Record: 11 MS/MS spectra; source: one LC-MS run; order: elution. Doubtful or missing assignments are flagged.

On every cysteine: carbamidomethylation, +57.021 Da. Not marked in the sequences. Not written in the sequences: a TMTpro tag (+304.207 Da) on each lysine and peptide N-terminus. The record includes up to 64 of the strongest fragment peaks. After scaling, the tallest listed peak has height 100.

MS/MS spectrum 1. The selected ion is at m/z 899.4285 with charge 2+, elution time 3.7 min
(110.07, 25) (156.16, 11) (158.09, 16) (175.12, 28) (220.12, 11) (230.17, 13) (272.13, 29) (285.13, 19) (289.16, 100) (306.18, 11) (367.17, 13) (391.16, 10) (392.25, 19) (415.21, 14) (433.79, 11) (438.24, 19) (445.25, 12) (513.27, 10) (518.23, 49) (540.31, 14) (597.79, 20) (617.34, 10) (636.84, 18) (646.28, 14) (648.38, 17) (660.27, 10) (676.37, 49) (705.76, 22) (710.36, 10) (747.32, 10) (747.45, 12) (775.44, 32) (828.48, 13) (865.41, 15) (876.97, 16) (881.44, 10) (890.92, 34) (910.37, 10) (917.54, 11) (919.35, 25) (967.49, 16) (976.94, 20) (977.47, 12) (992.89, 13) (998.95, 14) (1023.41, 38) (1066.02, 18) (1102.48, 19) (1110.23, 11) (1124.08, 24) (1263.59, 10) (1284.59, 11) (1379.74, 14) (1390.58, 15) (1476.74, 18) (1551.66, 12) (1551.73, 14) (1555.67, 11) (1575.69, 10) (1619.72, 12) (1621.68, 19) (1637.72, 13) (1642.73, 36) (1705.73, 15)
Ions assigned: 175.12 [y1 +R]; 289.16 [y2 +N]; 518.23 [y4 +ND]; 1023.41 [y8]; 392.25 [b1 +S]; 676.37 [b3 +FH]; 775.44 [b4 +V]; 158.09 [y1-NH3]; 272.13 [y2-NH3]; 1263.59 [b8-NH3]; 648.38 [a3]; 747.45 [a4]; 890.92 [parent-NH3^2]; 391.16 [int(NFE)]; 110.07 [imm. H]
Top candidate: SFHVNFEDNDNR (very strong, 99%)

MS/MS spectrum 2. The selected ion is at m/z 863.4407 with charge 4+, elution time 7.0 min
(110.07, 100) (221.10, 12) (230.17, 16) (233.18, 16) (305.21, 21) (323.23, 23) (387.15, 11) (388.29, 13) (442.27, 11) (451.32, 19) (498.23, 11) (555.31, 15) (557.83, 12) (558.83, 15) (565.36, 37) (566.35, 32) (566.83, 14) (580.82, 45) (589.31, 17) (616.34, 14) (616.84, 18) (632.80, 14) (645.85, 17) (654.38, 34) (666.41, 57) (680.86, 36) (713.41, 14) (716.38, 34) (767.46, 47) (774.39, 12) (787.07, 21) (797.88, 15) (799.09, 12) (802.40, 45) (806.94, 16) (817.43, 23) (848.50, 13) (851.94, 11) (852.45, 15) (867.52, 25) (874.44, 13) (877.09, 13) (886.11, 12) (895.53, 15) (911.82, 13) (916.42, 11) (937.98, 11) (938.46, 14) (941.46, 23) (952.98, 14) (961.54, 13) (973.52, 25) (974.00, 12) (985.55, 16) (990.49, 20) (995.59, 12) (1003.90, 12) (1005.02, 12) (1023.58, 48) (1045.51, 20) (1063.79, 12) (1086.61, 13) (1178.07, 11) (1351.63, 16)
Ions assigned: 451.32 [y1 +K]; 565.36 [y2 +N]; 666.41 [y3 +T]; 961.54 [y6 +ASH]; 589.31 [y8^2 +DT]; 645.85 [y9^2 +L]; 874.44 [y14^2]; 1045.51 [y18^2]; 555.31 [b2 +YS]; 654.38 [b3 +V]; 767.46 [b4 +L]; 895.53 [b5 +Q]; 1023.58 [b6 +Q]; 580.82 [b7^2 +H]; 616.34 [b8^2 +A]; 680.86 [b9^2 +E]; 716.38 [b10^2 +A]; 802.40 [b12^2 +N[Deamidated]G]; 851.94 [b13^2 +V]; 937.98 [b15^2 +DG]; 867.52 [a5]; 995.59 [a6]; 387.15 [int(AEAN[Deamidated])]; 110.07 [imm. H]; 305.21 [tag ion]; 616.84 [b8^2 iso1]; 852.45 [b13^2 iso1]
Top candidate: YSVLQQHAEAN[Deamidated]GVDGVDALDTASHTNK as its M+1 isotope (strong, 90%)

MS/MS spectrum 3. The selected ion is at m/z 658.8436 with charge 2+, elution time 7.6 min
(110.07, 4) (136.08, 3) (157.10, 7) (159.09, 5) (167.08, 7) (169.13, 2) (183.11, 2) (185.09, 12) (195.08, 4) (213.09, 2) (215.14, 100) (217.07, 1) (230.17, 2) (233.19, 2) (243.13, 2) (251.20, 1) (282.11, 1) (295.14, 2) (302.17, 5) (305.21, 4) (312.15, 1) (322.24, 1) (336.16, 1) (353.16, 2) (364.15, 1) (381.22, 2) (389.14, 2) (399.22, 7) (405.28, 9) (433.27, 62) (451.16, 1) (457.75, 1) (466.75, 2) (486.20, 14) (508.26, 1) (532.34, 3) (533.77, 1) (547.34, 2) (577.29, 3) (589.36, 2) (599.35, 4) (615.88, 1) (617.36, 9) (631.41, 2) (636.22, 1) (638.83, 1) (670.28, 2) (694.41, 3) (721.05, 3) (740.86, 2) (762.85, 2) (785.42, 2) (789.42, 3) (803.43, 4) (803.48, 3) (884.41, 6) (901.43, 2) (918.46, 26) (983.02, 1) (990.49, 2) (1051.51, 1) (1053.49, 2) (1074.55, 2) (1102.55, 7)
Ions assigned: 215.14 [y2 +PV]; 302.17 [y3 +S]; 399.22 [y4 +P]; 884.41 [y8]; 433.27 [b1 +Q]; 617.36 [b3 +PS]; 803.43 [b4 +W]; 918.46 [b5 +D]; 1102.55 [b7 +PS]; 381.22 [y4-H2O]; 599.35 [b3-H2O]; 785.42 [b4-H2O]; 901.43 [b5-NH3]; 405.28 [a1]; 589.36 [a3]; 1074.55 [a7]; 157.10 [int(PS-CO)]; 167.08 [int(PS-H2O)]; 185.09 [int(PS)]; 389.14 [int(SWD)]; 486.20 [int(PSWD)]; 670.28 [int(PSWDPS)]; 159.09 [imm. W]; 305.21 [tag ion]
Top candidate: QPSWDPSPV (very strong, 99%)

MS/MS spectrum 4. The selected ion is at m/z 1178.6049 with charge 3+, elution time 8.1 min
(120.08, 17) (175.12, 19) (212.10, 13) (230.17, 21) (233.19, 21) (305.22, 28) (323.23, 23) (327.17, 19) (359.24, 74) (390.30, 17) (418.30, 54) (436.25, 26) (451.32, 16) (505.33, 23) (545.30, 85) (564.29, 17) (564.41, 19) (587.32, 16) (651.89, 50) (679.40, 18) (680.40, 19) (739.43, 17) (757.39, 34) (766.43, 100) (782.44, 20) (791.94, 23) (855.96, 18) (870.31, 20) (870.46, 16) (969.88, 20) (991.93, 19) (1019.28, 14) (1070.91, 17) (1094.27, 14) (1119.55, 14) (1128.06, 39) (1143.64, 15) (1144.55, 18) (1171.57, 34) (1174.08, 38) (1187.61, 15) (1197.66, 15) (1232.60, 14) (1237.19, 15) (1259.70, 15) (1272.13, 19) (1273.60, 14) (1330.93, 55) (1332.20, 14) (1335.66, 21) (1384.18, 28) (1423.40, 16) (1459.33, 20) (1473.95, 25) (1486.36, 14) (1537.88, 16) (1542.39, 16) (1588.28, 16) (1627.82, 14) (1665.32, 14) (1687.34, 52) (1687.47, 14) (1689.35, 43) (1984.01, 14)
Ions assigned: 175.12 [y1 +R]; 359.24 [y3 +LA]; 545.30 [y5 +AD]; 757.39 [y7 +PD]; 870.46 [y8 +L]; 651.89 [y9^2 +K]; 418.30 [b1 +L]; 505.33 [b2 +S]; 679.40 [b4 +SS]; 766.43 [b5 +S]; 390.30 [a1]; 305.22 [tag ion]; 680.40 [b4 iso1]
Top candidate: LSSSSPGATVSPSSSDAEYDKLPDADLAR as its M+2 isotope (strong, 90%)

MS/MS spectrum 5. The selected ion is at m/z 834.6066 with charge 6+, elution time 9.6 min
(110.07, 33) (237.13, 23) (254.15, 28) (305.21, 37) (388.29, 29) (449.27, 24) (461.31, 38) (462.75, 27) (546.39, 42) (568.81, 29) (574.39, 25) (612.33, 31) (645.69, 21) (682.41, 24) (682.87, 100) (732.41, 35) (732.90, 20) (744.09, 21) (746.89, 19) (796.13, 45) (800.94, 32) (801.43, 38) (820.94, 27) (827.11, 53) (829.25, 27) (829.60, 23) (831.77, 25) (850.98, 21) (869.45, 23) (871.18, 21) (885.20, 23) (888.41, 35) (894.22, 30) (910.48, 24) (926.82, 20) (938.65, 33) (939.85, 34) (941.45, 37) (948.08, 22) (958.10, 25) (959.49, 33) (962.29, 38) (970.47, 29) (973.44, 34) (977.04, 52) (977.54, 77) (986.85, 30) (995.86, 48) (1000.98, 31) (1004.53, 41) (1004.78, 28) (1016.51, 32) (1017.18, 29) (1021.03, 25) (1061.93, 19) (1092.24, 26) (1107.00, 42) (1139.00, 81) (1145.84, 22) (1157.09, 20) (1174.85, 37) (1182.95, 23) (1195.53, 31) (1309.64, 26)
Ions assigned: 568.81 [y7^2]; 682.87 [y9^2 +ID]; 732.41 [y10^2 +V]; 800.94 [y11^2 +H]; 977.04 [y15^2]; 871.18 [y18^3 +ILK]; 449.27 [b2 +GS]; 612.33 [b3 +Y]; 888.41 [b5 +M[Oxidation]E]; 973.44 [b14^2]; 1139.00 [b17^2 +TDD]; 1195.53 [b18^2 +L]; 254.15 [int(PGV)]; 110.07 [imm. H]; 305.21 [tag ion]; 801.43 [y11^2 iso1]; 977.54 [y15^2 iso1]
Top candidate: GSYM[Oxidation]EVEDN[Deamidated]RSQVETDDLILKPGVVHVIDVDRGEEK as its M+2 isotope (weak, 60%); or GSYM[Oxidation]EVEDNRSQ[Deamidated]VETDDLILKPGVVHVIDVDRGEEK as its M+2 isotope (very weak, 10%)

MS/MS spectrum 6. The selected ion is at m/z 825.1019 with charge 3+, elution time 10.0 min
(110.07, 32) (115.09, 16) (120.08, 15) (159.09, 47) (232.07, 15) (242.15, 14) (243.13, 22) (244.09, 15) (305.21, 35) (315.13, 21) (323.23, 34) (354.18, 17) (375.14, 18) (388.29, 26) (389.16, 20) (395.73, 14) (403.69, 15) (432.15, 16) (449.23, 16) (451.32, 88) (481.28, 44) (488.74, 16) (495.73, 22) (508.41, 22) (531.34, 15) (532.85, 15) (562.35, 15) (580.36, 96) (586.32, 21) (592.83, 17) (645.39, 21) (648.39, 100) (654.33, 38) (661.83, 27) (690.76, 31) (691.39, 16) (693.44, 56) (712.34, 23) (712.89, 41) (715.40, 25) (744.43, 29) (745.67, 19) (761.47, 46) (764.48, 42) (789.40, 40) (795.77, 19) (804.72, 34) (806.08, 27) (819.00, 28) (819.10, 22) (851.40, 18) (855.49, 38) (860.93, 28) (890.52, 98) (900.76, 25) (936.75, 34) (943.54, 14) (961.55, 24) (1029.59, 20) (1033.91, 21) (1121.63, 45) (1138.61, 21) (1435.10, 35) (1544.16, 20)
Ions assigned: 451.32 [y1 +K]; 580.36 [y2 +E]; 693.44 [y3 +L]; 764.48 [y4 +A]; 648.39 [b3 +TLE]; 761.47 [b4 +I]; 890.52 [b5 +E]; 961.55 [b6 +A]; 562.35 [y2-H2O]; 943.54 [b6-H2O]; 819.10 [parent-H2O^3]; 305.21 [tag ion]
Top candidate: TLEIEACRGMN[Deamidated]EALEK (strong, 90%)

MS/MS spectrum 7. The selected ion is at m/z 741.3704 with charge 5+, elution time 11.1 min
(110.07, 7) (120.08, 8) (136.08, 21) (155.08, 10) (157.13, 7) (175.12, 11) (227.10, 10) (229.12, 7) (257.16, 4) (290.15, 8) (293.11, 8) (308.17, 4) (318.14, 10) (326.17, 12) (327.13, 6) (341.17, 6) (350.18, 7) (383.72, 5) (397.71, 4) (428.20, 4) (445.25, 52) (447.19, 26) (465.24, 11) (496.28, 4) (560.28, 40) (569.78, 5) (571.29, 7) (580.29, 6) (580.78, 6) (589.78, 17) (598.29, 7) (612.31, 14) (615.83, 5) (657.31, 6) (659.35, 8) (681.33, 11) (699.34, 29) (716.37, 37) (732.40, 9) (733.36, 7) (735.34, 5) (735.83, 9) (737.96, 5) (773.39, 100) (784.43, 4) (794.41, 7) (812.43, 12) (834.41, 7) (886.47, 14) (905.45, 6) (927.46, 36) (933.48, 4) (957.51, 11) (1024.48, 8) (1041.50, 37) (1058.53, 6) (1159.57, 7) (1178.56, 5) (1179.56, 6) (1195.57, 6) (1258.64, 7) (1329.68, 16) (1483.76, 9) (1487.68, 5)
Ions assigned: 175.12 [y1 +R]; 445.25 [y4 +GNV]; 560.28 [y5 +D]; 659.35 [y6 +V]; 716.37 [y7 +G]; 773.39 [y8 +G]; 886.47 [y9 +I]; 957.51 [y10 +A]; 1329.68 [y14]; 1483.76 [y16 +PG]; 465.24 [b1 +C]; 612.31 [b2 +F]; 699.34 [b3 +S]; 812.43 [b4 +I]; 927.46 [b5 +D]; 1041.50 [b6 +N]; 1195.57 [b8 +PG]; 1487.68 [b10 +YE]; 257.16 [y2-NH3]; 350.18 [y7-NH3^2]; 681.33 [b3-H2O]; 794.41 [b4-H2O]; 1024.48 [b6-NH3]; 784.43 [a4]; 155.08 [int(PG)]; 227.10 [int(EP)]; 229.12 [int(ID)]; 293.11 [int(YE)]; 308.17 [int(AVH)]; 318.14 [int(PGY)]; 326.17 [int(PEV)]; 327.13 [int(DNP)]; 447.19 [int(PGYE)]; 496.28 [int(PEVVA)]; 110.07 [imm. H]; 120.08 [imm. F]; 136.08 [imm. Y]
Top candidate: CFSIDNPGYEPEVVAVHPGGDTVAIGGVDGNVR as its M+1 isotope (very strong, 99%)

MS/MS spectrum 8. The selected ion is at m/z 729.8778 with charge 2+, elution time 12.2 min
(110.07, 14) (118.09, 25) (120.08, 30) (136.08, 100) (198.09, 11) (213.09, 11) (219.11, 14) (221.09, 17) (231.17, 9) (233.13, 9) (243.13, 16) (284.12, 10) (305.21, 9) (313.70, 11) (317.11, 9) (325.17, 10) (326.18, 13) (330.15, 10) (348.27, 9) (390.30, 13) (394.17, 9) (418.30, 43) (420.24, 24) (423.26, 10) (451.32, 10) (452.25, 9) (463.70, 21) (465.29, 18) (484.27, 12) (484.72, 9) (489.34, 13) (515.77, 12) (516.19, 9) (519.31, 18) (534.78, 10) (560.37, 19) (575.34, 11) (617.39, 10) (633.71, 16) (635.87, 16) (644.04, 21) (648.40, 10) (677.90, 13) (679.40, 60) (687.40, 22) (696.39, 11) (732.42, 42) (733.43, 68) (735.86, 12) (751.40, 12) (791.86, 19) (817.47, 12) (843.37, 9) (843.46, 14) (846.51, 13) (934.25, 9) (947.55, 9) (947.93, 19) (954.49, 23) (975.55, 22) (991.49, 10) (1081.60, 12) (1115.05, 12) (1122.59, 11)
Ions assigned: 118.09 [y1 +V]; 418.30 [b1 +I]; 489.34 [b2 +A]; 617.39 [b3 +Q]; 732.42 [b4 +D]; 390.30 [a1]; 136.08 [imm. Y]; 305.21 [tag ion]
Top candidate: IAQDLEM[Oxidation]YGV (weak, 50%)

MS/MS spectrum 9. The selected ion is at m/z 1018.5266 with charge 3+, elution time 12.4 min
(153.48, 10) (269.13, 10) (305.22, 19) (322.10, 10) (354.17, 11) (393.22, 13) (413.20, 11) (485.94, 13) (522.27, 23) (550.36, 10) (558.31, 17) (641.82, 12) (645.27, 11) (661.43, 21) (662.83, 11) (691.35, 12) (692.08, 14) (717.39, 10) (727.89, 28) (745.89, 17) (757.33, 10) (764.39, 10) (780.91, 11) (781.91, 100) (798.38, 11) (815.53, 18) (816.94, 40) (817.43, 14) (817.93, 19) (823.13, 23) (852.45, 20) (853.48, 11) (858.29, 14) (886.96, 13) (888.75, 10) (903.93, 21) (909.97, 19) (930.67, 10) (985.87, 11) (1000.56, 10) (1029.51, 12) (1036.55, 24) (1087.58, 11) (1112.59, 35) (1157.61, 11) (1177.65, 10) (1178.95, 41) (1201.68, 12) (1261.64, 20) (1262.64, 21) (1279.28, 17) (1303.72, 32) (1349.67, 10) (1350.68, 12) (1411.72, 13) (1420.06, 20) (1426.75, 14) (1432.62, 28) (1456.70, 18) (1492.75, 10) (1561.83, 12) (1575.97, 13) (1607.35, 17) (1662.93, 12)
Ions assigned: 393.22 [y3 +AFR]; 522.27 [y4 +E]; 764.39 [y6 +LE]; 1261.64 [y11]; 661.43 [b3 +RLS]; 717.39 [b11^2]; 745.89 [b12^2 +G]; 1561.83 [b13 +A]; 816.94 [b14^2 +A]; 852.45 [b15^2 +A]; 817.43 [y7-H2O]; 886.96 [b16-H2O^2]; 305.22 [tag ion]; 1262.64 [y11 iso1]
Top candidate: RLSLESEGAGEGAAASPELSALEEAFR as its M+2 isotope (strong, 85%)

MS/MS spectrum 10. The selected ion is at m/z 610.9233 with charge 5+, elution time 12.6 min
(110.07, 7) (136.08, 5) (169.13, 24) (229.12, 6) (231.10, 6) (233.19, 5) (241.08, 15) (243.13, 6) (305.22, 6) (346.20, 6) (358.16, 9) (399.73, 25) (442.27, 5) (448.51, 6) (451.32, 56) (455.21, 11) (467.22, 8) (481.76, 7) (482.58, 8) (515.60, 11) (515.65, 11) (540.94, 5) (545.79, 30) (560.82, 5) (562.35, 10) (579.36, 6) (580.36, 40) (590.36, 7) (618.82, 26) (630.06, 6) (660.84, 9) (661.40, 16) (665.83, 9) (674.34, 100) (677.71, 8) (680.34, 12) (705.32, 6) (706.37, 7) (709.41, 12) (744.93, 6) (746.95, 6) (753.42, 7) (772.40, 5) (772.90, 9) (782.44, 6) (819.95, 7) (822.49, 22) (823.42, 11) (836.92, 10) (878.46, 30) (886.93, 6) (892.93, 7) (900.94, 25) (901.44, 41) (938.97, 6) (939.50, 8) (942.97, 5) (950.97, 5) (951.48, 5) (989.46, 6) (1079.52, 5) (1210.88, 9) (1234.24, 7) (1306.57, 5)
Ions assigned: 451.32 [y1 +K]; 580.36 [y2 +E]; 709.41 [y3 +E]; 822.49 [y4 +L]; 590.36 [b2 +VW]; 661.40 [b3 +A]; 399.73 [b4^2 +H]; 545.79 [b6^2 +YE]; 674.34 [b8^2 +EQ]; 772.40 [b10^2 +PV]; 836.92 [b11^2 +E]; 901.44 [b12^2 +E]; 950.97 [b13^2 +V]; 562.35 [y2-H2O]; 346.20 [y3-H2O^2]; 892.93 [b12-NH3^2]; 229.12 [int(VE)]; 243.13 [int(LE)]; 358.16 [int(VEE)]; 455.21 [int(PVEE)]; 110.07 [imm. H]; 136.08 [imm. Y]; 305.22 [tag ion]; 772.90 [b10^2 iso1]
Top candidate: VWAHYEEQPVEEVMPVLEEK as its M+1 isotope (very strong, 99%)

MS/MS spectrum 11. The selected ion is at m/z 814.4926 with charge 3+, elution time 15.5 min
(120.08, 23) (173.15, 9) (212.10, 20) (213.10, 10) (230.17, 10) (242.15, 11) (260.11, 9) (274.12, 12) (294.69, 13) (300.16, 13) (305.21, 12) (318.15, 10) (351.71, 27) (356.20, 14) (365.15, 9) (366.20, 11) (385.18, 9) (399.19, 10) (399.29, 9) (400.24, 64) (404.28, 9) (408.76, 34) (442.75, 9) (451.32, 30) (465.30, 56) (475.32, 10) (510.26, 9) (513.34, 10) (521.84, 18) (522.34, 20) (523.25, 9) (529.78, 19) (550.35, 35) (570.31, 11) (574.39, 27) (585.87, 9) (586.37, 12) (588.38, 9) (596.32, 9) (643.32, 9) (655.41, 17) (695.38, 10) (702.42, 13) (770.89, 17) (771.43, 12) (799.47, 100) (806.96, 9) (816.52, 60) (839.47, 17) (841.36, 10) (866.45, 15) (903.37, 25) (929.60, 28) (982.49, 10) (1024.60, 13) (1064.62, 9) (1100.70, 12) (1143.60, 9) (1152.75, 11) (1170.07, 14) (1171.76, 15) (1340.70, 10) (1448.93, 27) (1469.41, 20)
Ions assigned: 451.32 [y1 +K]; 588.38 [y2 +H]; 294.69 [y2^2]; 702.42 [y4 +GG]; 351.71 [y4^2]; 799.47 [y5 +P]; 400.24 [y5^2]; 404.28 [b1 +V]; 475.32 [b2 +A]; 574.39 [b3 +V]; 816.52 [b5 +LE]; 929.60 [b6 +I]; 212.10 [int(PGG)]; 242.15 [int(LGA)]; 305.21 [tag ion]
Top candidate: VAVLEILGAVCLVPGGHK as its M+1 isotope (very strong, 99%)

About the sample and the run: Derived from Homo sapiens. Sample details: run type: fraction series; material: spinal cord tissue; extract: high-pH reversed-phase peptide fraction; fraction: 62. Digest: trypsin. Acquisition: HCD on Orbitrap Astral.